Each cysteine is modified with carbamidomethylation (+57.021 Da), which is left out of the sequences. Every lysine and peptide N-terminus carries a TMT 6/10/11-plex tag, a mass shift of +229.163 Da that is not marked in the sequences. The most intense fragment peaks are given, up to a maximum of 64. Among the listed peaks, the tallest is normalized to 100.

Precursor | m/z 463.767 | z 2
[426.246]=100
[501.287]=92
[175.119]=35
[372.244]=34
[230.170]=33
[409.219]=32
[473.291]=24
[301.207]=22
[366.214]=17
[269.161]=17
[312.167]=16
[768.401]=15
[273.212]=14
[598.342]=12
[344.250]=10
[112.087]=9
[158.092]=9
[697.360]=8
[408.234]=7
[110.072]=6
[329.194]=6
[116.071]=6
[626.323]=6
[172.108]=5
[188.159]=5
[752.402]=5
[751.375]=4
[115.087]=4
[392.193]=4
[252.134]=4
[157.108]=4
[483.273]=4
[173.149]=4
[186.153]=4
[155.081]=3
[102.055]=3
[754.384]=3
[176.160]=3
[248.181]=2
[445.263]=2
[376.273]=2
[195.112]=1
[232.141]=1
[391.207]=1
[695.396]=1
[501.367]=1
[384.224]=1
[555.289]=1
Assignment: AAEPPGR
Match confidence: 99%
Explained intensity: 80%; Backbone bonds with an ion: 6 of 6; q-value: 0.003; From protein: Serine/threonine-protein kinase ULK3 (ULK3, Q6PHR2); Residues: 415-421; Measured neutral mass: 925.519 Da; Order taken from the database: none
Marked peaks: {"y1 +R": 175.119, "y2 +G": 232.141, "y3 +P": 329.194, "y4 +P": 426.246, "y5 +E": 555.289, "y6 +A": 626.323, "b1 +A": 301.207, "b2 +A": 372.244, "b3 +E": 501.287, "b4 +P": 598.342, "b5 +P": 695.396, "y1-H2O": 157.108, "y1-NH3": 158.092, "y3-NH3": 312.167, "y4-H2O": 408.234, "y4-NH3": 409.219, "b3-H2O": 483.273, "a1": 273.212, "a2": 344.250, "a3": 473.291, "internal PG": 155.081, "internal PP": 195.112, "internal PPG": 252.134, "E immonium": 102.055, "R-NH3 immonium": 112.087, "intact tag": 230.170}

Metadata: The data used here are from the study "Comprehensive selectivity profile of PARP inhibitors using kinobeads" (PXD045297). Species: Homo sapiens. Conditions of this sample: material: lysate mix of HEK293, K-562, HepG2 cells and placenta; method: kinobeads pull-down, TMT labelled. The peptides result from digestion with trypsin.